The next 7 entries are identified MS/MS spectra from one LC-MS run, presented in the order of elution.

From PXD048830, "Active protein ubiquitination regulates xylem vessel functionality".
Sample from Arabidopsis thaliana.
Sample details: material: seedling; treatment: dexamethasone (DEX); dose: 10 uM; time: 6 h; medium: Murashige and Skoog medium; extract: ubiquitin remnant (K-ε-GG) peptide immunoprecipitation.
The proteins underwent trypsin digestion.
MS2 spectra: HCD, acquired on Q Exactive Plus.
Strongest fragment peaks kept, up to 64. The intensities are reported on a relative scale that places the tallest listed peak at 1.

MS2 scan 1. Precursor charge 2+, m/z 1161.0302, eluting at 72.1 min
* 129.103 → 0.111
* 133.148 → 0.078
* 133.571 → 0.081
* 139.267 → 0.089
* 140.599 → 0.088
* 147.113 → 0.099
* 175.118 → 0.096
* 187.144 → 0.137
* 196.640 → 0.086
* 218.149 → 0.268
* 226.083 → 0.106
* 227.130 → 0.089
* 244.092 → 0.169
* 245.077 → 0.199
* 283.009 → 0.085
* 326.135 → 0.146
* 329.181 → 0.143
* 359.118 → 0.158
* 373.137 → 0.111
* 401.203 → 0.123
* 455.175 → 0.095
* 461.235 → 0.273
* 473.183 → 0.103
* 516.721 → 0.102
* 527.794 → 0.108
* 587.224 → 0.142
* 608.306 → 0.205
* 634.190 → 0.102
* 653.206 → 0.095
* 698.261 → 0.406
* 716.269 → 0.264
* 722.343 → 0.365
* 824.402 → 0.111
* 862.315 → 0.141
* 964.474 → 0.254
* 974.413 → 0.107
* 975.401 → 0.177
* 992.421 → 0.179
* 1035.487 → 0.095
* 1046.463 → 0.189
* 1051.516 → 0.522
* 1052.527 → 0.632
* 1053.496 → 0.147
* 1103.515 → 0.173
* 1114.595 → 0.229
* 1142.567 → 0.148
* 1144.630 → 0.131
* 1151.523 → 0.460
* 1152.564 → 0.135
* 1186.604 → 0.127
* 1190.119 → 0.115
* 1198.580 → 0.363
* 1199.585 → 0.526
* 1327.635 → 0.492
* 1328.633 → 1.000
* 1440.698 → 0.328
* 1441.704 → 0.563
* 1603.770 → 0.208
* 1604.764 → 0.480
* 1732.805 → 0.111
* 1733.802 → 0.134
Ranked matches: {"EVDENEYIEFSK(gg)NFNEAK at M+2": 0.99}
Modified residues: a diglycine remnant of ubiquitin on K12 | Chemical formula: C101H147N25O38 | Theoretical neutral mass: 2318.0339 Da | Share of listed intensity explained: 77% | Observed mass: 2320.046 Da (M+2 peak)
Peak labels:
* 129.103 → 0.111 = y1-H2O
* 133.148 → 0.078 = unknown
* 133.571 → 0.081 = unknown
* 139.267 → 0.089 = unknown
* 140.599 → 0.088 = unknown
* 147.113 → 0.099 = y1
* 175.118 → 0.096 = unknown
* 187.144 → 0.137 = unknown
* 196.640 → 0.086 = unknown
* 218.149 → 0.268 = y2
* 226.083 → 0.106 = EN-H2O internal
* 227.130 → 0.089 = unknown
* 244.092 → 0.169 = EN internal
* 245.077 → 0.199 = DE internal
* 283.009 → 0.085 = unknown
* 326.135 → 0.146 = b3-H2O
* 329.181 → 0.143 = y3-H2O
* 359.118 → 0.158 = DEN internal
* 373.137 → 0.111 = ENE internal
* 401.203 → 0.123 = unknown
* 455.175 → 0.095 = b4-H2O
* 461.235 → 0.273 = y4
* 473.183 → 0.103 = b4
* 516.721 → 0.102 = unknown
* 527.794 → 0.108 = unknown
* 587.224 → 0.142 = b5
* 608.306 → 0.205 = y5
* 634.190 → 0.102 = unknown
* 653.206 → 0.095 = unknown
* 698.261 → 0.406 = b6-H2O
* 716.269 → 0.264 = b6
* 722.343 → 0.365 = y6
* 824.402 → 0.111 = unknown
* 862.315 → 0.141 = b7-NH3
* 964.474 → 0.254 = y7
* 974.413 → 0.107 = b8-H2O
* 975.401 → 0.177 = b8-NH3
* 992.421 → 0.179 = b8
* 1035.487 → 0.095 = unknown
* 1046.463 → 0.189 = unknown
* 1051.516 → 0.522 = y8
* 1052.527 → 0.632 = y8 isotope
* 1053.496 → 0.147 = unknown
* 1103.515 → 0.173 = unknown
* 1114.595 → 0.229 = unknown
* 1142.567 → 0.148 = unknown
* 1144.630 → 0.131 = unknown
* 1151.523 → 0.460 = p-NH3++
* 1152.564 → 0.135 = unknown
* 1186.604 → 0.127 = unknown
* 1190.119 → 0.115 = unknown
* 1198.580 → 0.363 = y9
* 1199.585 → 0.526 = y9 isotope
* 1327.635 → 0.492 = y10
* 1328.633 → 1.000 = y10 isotope
* 1440.698 → 0.328 = y11
* 1441.704 → 0.563 = y11 isotope
* 1603.770 → 0.208 = y12
* 1604.764 → 0.480 = y12 isotope
* 1732.805 → 0.111 = y13
* 1733.802 → 0.134 = y13 isotope

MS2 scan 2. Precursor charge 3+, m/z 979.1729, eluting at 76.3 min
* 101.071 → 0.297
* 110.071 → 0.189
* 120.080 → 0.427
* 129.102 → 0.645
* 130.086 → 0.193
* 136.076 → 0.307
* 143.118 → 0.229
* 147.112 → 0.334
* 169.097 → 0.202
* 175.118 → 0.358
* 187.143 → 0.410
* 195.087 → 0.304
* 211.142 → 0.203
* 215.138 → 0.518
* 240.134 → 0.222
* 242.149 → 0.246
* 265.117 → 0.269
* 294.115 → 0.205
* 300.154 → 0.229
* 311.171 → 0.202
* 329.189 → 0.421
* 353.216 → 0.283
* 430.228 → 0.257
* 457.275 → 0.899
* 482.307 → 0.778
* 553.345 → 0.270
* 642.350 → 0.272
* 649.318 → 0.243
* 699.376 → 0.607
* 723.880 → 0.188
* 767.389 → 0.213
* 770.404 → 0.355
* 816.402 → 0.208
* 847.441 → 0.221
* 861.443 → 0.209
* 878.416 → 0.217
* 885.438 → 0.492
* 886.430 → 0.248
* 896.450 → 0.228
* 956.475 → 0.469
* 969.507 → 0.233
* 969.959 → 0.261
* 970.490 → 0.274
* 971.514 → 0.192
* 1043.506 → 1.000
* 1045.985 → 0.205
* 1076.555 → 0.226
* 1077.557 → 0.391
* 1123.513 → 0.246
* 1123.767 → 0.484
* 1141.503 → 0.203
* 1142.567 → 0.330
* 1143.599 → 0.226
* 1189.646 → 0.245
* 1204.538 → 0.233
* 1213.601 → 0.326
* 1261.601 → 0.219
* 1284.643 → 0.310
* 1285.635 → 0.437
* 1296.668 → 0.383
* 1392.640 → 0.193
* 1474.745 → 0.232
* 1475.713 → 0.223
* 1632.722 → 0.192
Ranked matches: {"EYLKDPSK(gg)FAVASVAAVSADAGGGAPAAAK at M+2": 0.85, "EYLK(gg)DPSKFAVASVAAVSADAGGGAPAAAK at M+2": 0.05}
Too few site-determining ions to place the modification firmly.
Modified residues: a diglycine remnant of ubiquitin on K8 | Chemical formula: C129H205N35O43 | Theoretical neutral mass: 2932.4930 Da | Share of listed intensity explained: 43% | Observed mass: 2934.497 Da (M+2 peak)
Peak labels for the leading candidate:
* 101.071 → 0.297 = unknown
* 110.071 → 0.189 = unknown
* 120.080 → 0.427 = F immonium
* 129.102 → 0.645 = y1-H2O
* 130.086 → 0.193 = y1-NH3
* 136.076 → 0.307 = Y immonium
* 143.118 → 0.229 = unknown
* 147.112 → 0.334 = y1
* 169.097 → 0.202 = unknown
* 175.118 → 0.358 = unknown
* 187.143 → 0.410 = unknown
* 195.087 → 0.304 = unknown
* 211.142 → 0.203 = unknown
* 215.138 → 0.518 = unknown
* 240.134 → 0.222 = APA internal
* 242.149 → 0.246 = AVA internal
* 265.117 → 0.269 = a2
* 294.115 → 0.205 = unknown
* 300.154 → 0.229 = unknown
* 311.171 → 0.202 = APAA internal
* 329.189 → 0.421 = unknown
* 353.216 → 0.283 = unknown
* 430.228 → 0.257 = unknown
* 457.275 → 0.899 = y5
* 482.307 → 0.778 = unknown
* 553.345 → 0.270 = unknown
* 642.350 → 0.272 = y8
* 649.318 → 0.243 = b5
* 699.376 → 0.607 = y9
* 723.880 → 0.188 = unknown
* 767.389 → 0.213 = b13-NH3++
* 770.404 → 0.355 = y10
* 816.402 → 0.208 = unknown
* 847.441 → 0.221 = y21-H2O++
* 861.443 → 0.209 = unknown
* 878.416 → 0.217 = unknown
* 885.438 → 0.492 = y11
* 886.430 → 0.248 = unknown
* 896.450 → 0.228 = b16++
* 956.475 → 0.469 = y12
* 969.507 → 0.233 = unknown
* 969.959 → 0.261 = unknown
* 970.490 → 0.274 = unknown
* 971.514 → 0.192 = unknown
* 1043.506 → 1.000 = y13
* 1045.985 → 0.205 = unknown
* 1076.555 → 0.226 = unknown
* 1077.557 → 0.391 = unknown
* 1123.513 → 0.246 = unknown
* 1123.767 → 0.484 = unknown
* 1141.503 → 0.203 = unknown
* 1142.567 → 0.330 = y14
* 1143.599 → 0.226 = unknown
* 1189.646 → 0.245 = unknown
* 1204.538 → 0.233 = unknown
* 1213.601 → 0.326 = y15
* 1261.601 → 0.219 = unknown
* 1284.643 → 0.310 = y16
* 1285.635 → 0.437 = unknown
* 1296.668 → 0.383 = unknown
* 1392.640 → 0.193 = unknown
* 1474.745 → 0.232 = unknown
* 1475.713 → 0.223 = unknown
* 1632.722 → 0.192 = unknown

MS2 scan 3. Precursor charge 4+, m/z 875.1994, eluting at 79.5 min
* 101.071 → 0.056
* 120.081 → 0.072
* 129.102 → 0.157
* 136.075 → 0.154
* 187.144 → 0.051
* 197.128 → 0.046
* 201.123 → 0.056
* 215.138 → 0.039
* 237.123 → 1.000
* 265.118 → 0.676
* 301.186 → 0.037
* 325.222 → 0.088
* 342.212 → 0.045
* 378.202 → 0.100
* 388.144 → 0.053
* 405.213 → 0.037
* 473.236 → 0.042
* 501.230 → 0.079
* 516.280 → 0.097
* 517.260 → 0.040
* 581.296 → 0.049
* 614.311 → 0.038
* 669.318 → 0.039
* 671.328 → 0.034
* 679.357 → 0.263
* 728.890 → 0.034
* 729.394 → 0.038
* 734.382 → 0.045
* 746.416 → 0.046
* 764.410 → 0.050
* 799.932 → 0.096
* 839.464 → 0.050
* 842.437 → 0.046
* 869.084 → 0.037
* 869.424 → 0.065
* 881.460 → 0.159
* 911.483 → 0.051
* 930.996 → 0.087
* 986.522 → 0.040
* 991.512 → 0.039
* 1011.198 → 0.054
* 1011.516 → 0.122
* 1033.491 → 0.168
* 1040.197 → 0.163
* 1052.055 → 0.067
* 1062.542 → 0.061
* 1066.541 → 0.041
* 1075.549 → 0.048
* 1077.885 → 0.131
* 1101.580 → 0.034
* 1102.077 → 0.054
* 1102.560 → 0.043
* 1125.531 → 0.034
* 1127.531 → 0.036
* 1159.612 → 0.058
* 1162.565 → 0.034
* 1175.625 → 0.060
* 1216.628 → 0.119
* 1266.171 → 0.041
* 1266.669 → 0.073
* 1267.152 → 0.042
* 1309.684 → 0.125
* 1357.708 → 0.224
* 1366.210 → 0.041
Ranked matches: {"TYISGDQLSVDDVK(gg)VYAAVPVKPSDAFPNASK at M+2": 0.98}
Modified residues: a diglycine remnant of ubiquitin on K14 | Chemical formula: C156H243N39O52 | Theoretical neutral mass: 3494.7569 Da | Share of listed intensity explained: 78% | Observed mass: 3496.768 Da (M+2 peak)
Peak labels:
* 101.071 → 0.056 = Q immonium
* 120.081 → 0.072 = F immonium
* 129.102 → 0.157 = y1-H2O
* 136.075 → 0.154 = Y immonium
* 187.144 → 0.051 = unknown
* 197.128 → 0.046 = VP internal
* 201.123 → 0.056 = IS internal
* 215.138 → 0.039 = unknown
* 237.123 → 1.000 = a2
* 265.118 → 0.676 = b2
* 301.186 → 0.037 = unknown
* 325.222 → 0.088 = PVK internal
* 342.212 → 0.045 = VK(gg) internal
* 378.202 → 0.100 = b3
* 388.144 → 0.053 = SGDQ internal
* 405.213 → 0.037 = VYAA internal
* 473.236 → 0.042 = unknown
* 501.230 → 0.079 = unknown
* 516.280 → 0.097 = y5
* 517.260 → 0.040 = y10++
* 581.296 → 0.049 = y11++
* 614.311 → 0.038 = unknown
* 669.318 → 0.039 = unknown
* 671.328 → 0.034 = unknown
* 679.357 → 0.263 = y13++
* 728.890 → 0.034 = y14++
* 729.394 → 0.038 = y14++ isotope
* 734.382 → 0.045 = y7
* 746.416 → 0.046 = unknown
* 764.410 → 0.050 = y15++
* 799.932 → 0.096 = y16++
* 839.464 → 0.050 = unknown
* 842.437 → 0.046 = unknown
* 869.084 → 0.037 = unknown
* 869.424 → 0.065 = unknown
* 881.460 → 0.159 = y17++
* 911.483 → 0.051 = unknown
* 930.996 → 0.087 = y18++
* 986.522 → 0.040 = unknown
* 991.512 → 0.039 = unknown
* 1011.198 → 0.054 = y28+++
* 1011.516 → 0.122 = unknown
* 1033.491 → 0.168 = y10
* 1040.197 → 0.163 = y29+++
* 1052.055 → 0.067 = y19++
* 1062.542 → 0.061 = unknown
* 1066.541 → 0.041 = unknown
* 1075.549 → 0.048 = unknown
* 1077.885 → 0.131 = y30+++
* 1101.580 → 0.034 = y20++
* 1102.077 → 0.054 = y20++ isotope
* 1102.560 → 0.043 = unknown
* 1125.531 → 0.034 = unknown
* 1127.531 → 0.036 = unknown
* 1159.612 → 0.058 = unknown
* 1162.565 → 0.034 = unknown
* 1175.625 → 0.060 = unknown
* 1216.628 → 0.119 = y22++
* 1266.171 → 0.041 = y23++
* 1266.669 → 0.073 = y23++ isotope
* 1267.152 → 0.042 = unknown
* 1309.684 → 0.125 = y24++
* 1357.708 → 0.224 = y13
* 1366.210 → 0.041 = y25++

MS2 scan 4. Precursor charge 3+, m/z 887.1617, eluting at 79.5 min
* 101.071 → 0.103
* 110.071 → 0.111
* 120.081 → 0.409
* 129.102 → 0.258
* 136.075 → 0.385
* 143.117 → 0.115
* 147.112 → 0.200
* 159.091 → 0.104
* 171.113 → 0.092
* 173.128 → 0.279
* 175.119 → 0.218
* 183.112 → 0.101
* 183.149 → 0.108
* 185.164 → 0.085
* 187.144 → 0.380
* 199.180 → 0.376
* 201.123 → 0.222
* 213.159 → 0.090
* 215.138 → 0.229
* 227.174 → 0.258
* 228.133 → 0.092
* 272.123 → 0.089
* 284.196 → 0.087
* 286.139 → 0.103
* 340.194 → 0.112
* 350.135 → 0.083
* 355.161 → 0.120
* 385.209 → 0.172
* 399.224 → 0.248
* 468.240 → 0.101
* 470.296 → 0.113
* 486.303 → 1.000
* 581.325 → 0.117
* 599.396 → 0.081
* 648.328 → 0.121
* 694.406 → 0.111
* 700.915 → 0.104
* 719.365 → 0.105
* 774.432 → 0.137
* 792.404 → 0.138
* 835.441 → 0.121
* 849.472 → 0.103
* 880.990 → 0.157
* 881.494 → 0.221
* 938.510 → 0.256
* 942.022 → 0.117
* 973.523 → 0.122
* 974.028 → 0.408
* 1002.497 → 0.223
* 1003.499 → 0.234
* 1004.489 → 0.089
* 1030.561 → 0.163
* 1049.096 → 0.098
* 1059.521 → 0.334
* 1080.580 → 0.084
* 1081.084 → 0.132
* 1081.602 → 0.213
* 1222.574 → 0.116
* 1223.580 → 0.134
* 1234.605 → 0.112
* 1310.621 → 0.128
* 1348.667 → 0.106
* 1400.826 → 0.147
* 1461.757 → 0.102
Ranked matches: {"LLGDVTIAN(deam)GGVM(ox)PNIHNLLLPK(gg)K at M+1": 0.90}
Modified residues: deamidation on N9, oxidation on M13 and a diglycine remnant of ubiquitin on K23 | Chemical formula: C118H200N32O35S | Theoretical neutral mass: 2657.4575 Da | Share of listed intensity explained: 47% | Observed mass: 2658.463 Da (M+1 peak)
Peak labels:
* 101.071 → 0.103 = unknown
* 110.071 → 0.111 = H immonium
* 120.081 → 0.409 = unknown
* 129.102 → 0.258 = y1-H2O
* 136.075 → 0.385 = unknown
* 143.117 → 0.115 = unknown
* 147.112 → 0.200 = y1
* 159.091 → 0.104 = unknown
* 171.113 → 0.092 = unknown
* 173.128 → 0.279 = unknown
* 175.119 → 0.218 = unknown
* 183.112 → 0.101 = unknown
* 183.149 → 0.108 = unknown
* 185.164 → 0.085 = unknown
* 187.144 → 0.380 = unknown
* 199.180 → 0.376 = a2
* 201.123 → 0.222 = unknown
* 213.159 → 0.090 = unknown
* 215.138 → 0.229 = unknown
* 227.174 → 0.258 = b2
* 228.133 → 0.092 = unknown
* 272.123 → 0.089 = GDV internal
* 284.196 → 0.087 = b3
* 286.139 → 0.103 = LGD internal
* 340.194 → 0.112 = unknown
* 350.135 → 0.083 = unknown
* 355.161 → 0.120 = unknown
* 385.209 → 0.172 = LGDV internal
* 399.224 → 0.248 = b4
* 468.240 → 0.101 = unknown
* 470.296 → 0.113 = y7++
* 486.303 → 1.000 = y3
* 581.325 → 0.117 = b6-H2O
* 599.396 → 0.081 = y4
* 648.328 → 0.121 = unknown
* 694.406 → 0.111 = b7-H2O
* 700.915 → 0.104 = y11++
* 719.365 → 0.105 = unknown
* 774.432 → 0.137 = y12++
* 792.404 → 0.138 = unknown
* 835.441 → 0.121 = unknown
* 849.472 → 0.103 = unknown
* 880.990 → 0.157 = y15++
* 881.494 → 0.221 = y15++ isotope
* 938.510 → 0.256 = y16++
* 942.022 → 0.117 = y17-CH4SO++
* 973.523 → 0.122 = unknown
* 974.028 → 0.408 = y17++
* 1002.497 → 0.223 = unknown
* 1003.499 → 0.234 = unknown
* 1004.489 → 0.089 = unknown
* 1030.561 → 0.163 = b20++
* 1049.096 → 0.098 = y19-CH4SO++
* 1059.521 → 0.334 = unknown
* 1080.580 → 0.084 = unknown
* 1081.084 → 0.132 = y19++
* 1081.602 → 0.213 = unknown
* 1222.574 → 0.116 = unknown
* 1223.580 → 0.134 = unknown
* 1234.605 → 0.112 = unknown
* 1310.621 → 0.128 = unknown
* 1348.667 → 0.106 = unknown
* 1400.826 → 0.147 = y11
* 1461.757 → 0.102 = unknown

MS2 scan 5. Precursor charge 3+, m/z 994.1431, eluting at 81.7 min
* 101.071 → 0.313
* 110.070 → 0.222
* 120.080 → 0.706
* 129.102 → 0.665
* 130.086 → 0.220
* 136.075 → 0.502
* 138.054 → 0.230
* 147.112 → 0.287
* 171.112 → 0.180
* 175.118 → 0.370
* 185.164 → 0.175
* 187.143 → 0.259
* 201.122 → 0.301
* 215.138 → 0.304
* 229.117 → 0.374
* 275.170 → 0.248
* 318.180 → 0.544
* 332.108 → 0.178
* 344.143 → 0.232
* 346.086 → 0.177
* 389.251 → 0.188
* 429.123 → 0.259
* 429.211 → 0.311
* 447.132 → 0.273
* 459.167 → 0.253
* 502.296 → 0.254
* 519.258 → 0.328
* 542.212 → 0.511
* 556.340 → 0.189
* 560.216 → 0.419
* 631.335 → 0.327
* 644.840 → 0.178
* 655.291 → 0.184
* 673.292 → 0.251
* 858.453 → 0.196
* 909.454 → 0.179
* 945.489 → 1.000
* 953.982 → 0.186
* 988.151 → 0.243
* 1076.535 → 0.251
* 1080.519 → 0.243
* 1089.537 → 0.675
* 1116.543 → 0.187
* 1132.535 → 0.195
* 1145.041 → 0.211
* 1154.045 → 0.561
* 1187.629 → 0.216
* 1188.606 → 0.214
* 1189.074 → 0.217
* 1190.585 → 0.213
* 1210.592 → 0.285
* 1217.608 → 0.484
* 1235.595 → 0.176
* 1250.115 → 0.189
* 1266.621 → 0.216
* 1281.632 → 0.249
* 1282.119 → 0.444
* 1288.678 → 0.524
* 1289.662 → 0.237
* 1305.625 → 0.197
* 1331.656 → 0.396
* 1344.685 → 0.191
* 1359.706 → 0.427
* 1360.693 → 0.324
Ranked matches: {"IDDDTLEGDVSTMDLATK(gg)SNLENLQK at M+1": 0.99}
Modified residues: a diglycine remnant of ubiquitin on K18 | Chemical formula: C122H203N33O51S | Theoretical neutral mass: 2978.4026 Da | Share of listed intensity explained: 54% | Observed mass: 2979.407 Da (M+1 peak)
Peak labels:
* 101.071 → 0.313 = Q immonium
* 110.070 → 0.222 = unknown
* 120.080 → 0.706 = unknown
* 129.102 → 0.665 = y1-H2O
* 130.086 → 0.220 = y1-NH3
* 136.075 → 0.502 = unknown
* 138.054 → 0.230 = unknown
* 147.112 → 0.287 = y1
* 171.112 → 0.180 = unknown
* 175.118 → 0.370 = unknown
* 185.164 → 0.175 = unknown
* 187.143 → 0.259 = TL-CO internal
* 201.122 → 0.301 = a2
* 215.138 → 0.304 = TL internal
* 229.117 → 0.374 = b2
* 275.170 → 0.248 = y2
* 318.180 → 0.544 = unknown
* 332.108 → 0.178 = DDT internal
* 344.143 → 0.232 = b3
* 346.086 → 0.177 = DDD internal
* 389.251 → 0.188 = unknown
* 429.123 → 0.259 = unknown
* 429.211 → 0.311 = unknown
* 447.132 → 0.273 = DDDT internal
* 459.167 → 0.253 = b4
* 502.296 → 0.254 = y4
* 519.258 → 0.328 = unknown
* 542.212 → 0.511 = b5-H2O
* 556.340 → 0.189 = unknown
* 560.216 → 0.419 = b5
* 631.335 → 0.327 = y5
* 644.840 → 0.178 = y10++
* 655.291 → 0.184 = b6-H2O
* 673.292 → 0.251 = b6
* 858.453 → 0.196 = y7
* 909.454 → 0.179 = unknown
* 945.489 → 1.000 = y8
* 953.982 → 0.186 = y16++
* 988.151 → 0.243 = unknown
* 1076.535 → 0.251 = unknown
* 1080.519 → 0.243 = y19-H2O++
* 1089.537 → 0.675 = y19++
* 1116.543 → 0.187 = unknown
* 1132.535 → 0.195 = unknown
* 1145.041 → 0.211 = y20-H2O++
* 1154.045 → 0.561 = y20++
* 1187.629 → 0.216 = y9
* 1188.606 → 0.214 = unknown
* 1189.074 → 0.217 = unknown
* 1190.585 → 0.213 = unknown
* 1210.592 → 0.285 = y21++
* 1217.608 → 0.484 = unknown
* 1235.595 → 0.176 = unknown
* 1250.115 → 0.189 = unknown
* 1266.621 → 0.216 = unknown
* 1281.632 → 0.249 = unknown
* 1282.119 → 0.444 = unknown
* 1288.678 → 0.524 = y10
* 1289.662 → 0.237 = unknown
* 1305.625 → 0.197 = unknown
* 1331.656 → 0.396 = unknown
* 1344.685 → 0.191 = unknown
* 1359.706 → 0.427 = y11
* 1360.693 → 0.324 = unknown

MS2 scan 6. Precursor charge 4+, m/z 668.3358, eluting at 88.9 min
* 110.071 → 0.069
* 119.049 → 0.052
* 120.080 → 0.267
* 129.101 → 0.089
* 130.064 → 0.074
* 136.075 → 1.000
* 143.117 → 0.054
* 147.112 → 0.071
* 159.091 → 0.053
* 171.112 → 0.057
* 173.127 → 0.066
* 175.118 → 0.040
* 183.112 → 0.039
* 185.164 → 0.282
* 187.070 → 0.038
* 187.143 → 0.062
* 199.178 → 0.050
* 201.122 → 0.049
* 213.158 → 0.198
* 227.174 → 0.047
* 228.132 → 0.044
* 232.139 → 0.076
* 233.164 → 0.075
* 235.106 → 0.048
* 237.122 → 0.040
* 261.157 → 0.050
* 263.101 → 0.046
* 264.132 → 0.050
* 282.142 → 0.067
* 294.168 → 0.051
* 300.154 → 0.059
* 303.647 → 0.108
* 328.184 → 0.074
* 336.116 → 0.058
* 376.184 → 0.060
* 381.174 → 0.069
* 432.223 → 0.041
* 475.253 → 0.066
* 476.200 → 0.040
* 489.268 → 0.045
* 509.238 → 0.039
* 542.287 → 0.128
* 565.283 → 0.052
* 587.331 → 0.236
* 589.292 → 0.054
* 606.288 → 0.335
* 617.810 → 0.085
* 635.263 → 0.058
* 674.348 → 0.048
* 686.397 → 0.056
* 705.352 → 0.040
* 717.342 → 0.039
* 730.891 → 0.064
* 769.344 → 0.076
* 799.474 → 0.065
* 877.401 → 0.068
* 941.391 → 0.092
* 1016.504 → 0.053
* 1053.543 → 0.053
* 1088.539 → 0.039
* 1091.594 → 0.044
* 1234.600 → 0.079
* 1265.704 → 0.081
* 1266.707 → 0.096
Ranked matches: {"VLDFILGWHLAPTTYGDYPQSM(ox)K at M+2": 0.90}
Modified residues: oxidation on M22 | Chemical formula: C125H182N28O35S | Theoretical neutral mass: 2667.3043 Da | Share of listed intensity explained: 70% | Observed mass: 2669.314 Da (M+2 peak)
Peak labels:
* 110.071 → 0.069 = H immonium
* 119.049 → 0.052 = unknown
* 120.080 → 0.267 = F immonium
* 129.101 → 0.089 = y1-H2O
* 130.064 → 0.074 = unknown
* 136.075 → 1.000 = Y immonium
* 143.117 → 0.054 = LG-CO internal
* 147.112 → 0.071 = y1
* 159.091 → 0.053 = W immonium
* 171.112 → 0.057 = LG internal
* 173.127 → 0.066 = unknown
* 175.118 → 0.040 = unknown
* 183.112 → 0.039 = unknown
* 185.164 → 0.282 = a2
* 187.070 → 0.038 = unknown
* 187.143 → 0.062 = unknown
* 199.178 → 0.050 = IL-CO internal
* 201.122 → 0.049 = unknown
* 213.158 → 0.198 = b2
* 227.174 → 0.047 = IL internal
* 228.132 → 0.044 = unknown
* 232.139 → 0.076 = unknown
* 233.164 → 0.075 = FI-CO internal
* 235.106 → 0.048 = DF-CO internal
* 237.122 → 0.040 = unknown
* 261.157 → 0.050 = FI internal
* 263.101 → 0.046 = DF internal
* 264.132 → 0.050 = unknown
* 282.142 → 0.067 = PTT-H2O internal
* 294.168 → 0.051 = unknown
* 300.154 → 0.059 = PTT internal
* 303.647 → 0.108 = y5++
* 328.184 → 0.074 = b3
* 336.116 → 0.058 = YGD internal
* 376.184 → 0.060 = LDF internal
* 381.174 → 0.069 = y3
* 432.223 → 0.041 = unknown
* 475.253 → 0.066 = b4
* 476.200 → 0.040 = unknown
* 489.268 → 0.045 = LDFI internal
* 509.238 → 0.039 = y4
* 542.287 → 0.128 = y5-CH4SO
* 565.283 → 0.052 = unknown
* 587.331 → 0.236 = unknown
* 589.292 → 0.054 = unknown
* 606.288 → 0.335 = y5
* 617.810 → 0.085 = unknown
* 635.263 → 0.058 = PTTYGD internal
* 674.348 → 0.048 = unknown
* 686.397 → 0.056 = unknown
* 705.352 → 0.040 = y6-CH4SO
* 717.342 → 0.039 = unknown
* 730.891 → 0.064 = unknown
* 769.344 → 0.076 = y6
* 799.474 → 0.065 = unknown
* 877.401 → 0.068 = y8-CH4SO
* 941.391 → 0.092 = y8
* 1016.504 → 0.053 = unknown
* 1053.543 → 0.053 = unknown
* 1088.539 → 0.039 = unknown
* 1091.594 → 0.044 = unknown
* 1234.600 → 0.079 = unknown
* 1265.704 → 0.081 = b11
* 1266.707 → 0.096 = b11 isotope

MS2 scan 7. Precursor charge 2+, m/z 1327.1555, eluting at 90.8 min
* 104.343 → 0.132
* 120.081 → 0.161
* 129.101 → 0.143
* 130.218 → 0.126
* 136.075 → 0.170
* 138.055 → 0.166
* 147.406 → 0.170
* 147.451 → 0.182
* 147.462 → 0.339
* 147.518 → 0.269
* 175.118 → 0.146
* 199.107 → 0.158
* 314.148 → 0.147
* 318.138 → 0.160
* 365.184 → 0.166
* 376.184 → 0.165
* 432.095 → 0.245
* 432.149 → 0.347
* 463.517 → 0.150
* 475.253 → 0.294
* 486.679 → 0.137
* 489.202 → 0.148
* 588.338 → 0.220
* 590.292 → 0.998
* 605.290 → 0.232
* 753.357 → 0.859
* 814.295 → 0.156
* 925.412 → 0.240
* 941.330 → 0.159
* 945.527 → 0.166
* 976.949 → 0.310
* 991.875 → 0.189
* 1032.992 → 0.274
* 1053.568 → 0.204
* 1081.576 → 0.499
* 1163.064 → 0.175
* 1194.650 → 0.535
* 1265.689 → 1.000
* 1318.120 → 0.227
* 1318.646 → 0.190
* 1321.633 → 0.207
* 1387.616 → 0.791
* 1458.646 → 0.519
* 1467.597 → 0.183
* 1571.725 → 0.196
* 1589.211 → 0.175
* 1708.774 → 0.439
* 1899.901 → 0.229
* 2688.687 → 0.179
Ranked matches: {"VLDFILGWHLAPTTYGDYPQSMK at M+1": 0.99}
Modified residues: none | Chemical formula: C125H182N28O34S | Theoretical neutral mass: 2651.3094 Da | Share of listed intensity explained: 60% | Observed mass: 2652.296 Da (M+1 peak)
Peak labels:
* 104.343 → 0.132 = unknown
* 120.081 → 0.161 = F immonium
* 129.101 → 0.143 = y1-H2O
* 130.218 → 0.126 = unknown
* 136.075 → 0.170 = Y immonium
* 138.055 → 0.166 = unknown
* 147.406 → 0.170 = unknown
* 147.451 → 0.182 = unknown
* 147.462 → 0.339 = unknown
* 147.518 → 0.269 = unknown
* 175.118 → 0.146 = unknown
* 199.107 → 0.158 = PT internal
* 314.148 → 0.147 = unknown
* 318.138 → 0.160 = unknown
* 365.184 → 0.166 = y3
* 376.184 → 0.165 = LDF internal
* 432.095 → 0.245 = unknown
* 432.149 → 0.347 = unknown
* 463.517 → 0.150 = unknown
* 475.253 → 0.294 = b4
* 486.679 → 0.137 = unknown
* 489.202 → 0.148 = unknown
* 588.338 → 0.220 = b5
* 590.292 → 0.998 = y5
* 605.290 → 0.232 = unknown
* 753.357 → 0.859 = y6
* 814.295 → 0.156 = unknown
* 925.412 → 0.240 = y8
* 941.330 → 0.159 = unknown
* 945.527 → 0.166 = unknown
* 976.949 → 0.310 = unknown
* 991.875 → 0.189 = unknown
* 1032.992 → 0.274 = y18++
* 1053.568 → 0.204 = unknown
* 1081.576 → 0.499 = b9
* 1163.064 → 0.175 = y20++
* 1194.650 → 0.535 = b10
* 1265.689 → 1.000 = b11
* 1318.120 → 0.227 = p-NH3++
* 1318.646 → 0.190 = unknown
* 1321.633 → 0.207 = unknown
* 1387.616 → 0.791 = y12
* 1458.646 → 0.519 = y13
* 1467.597 → 0.183 = unknown
* 1571.725 → 0.196 = y14
* 1589.211 → 0.175 = unknown
* 1708.774 → 0.439 = y15
* 1899.901 → 0.229 = unknown
* 2688.687 → 0.179 = unknown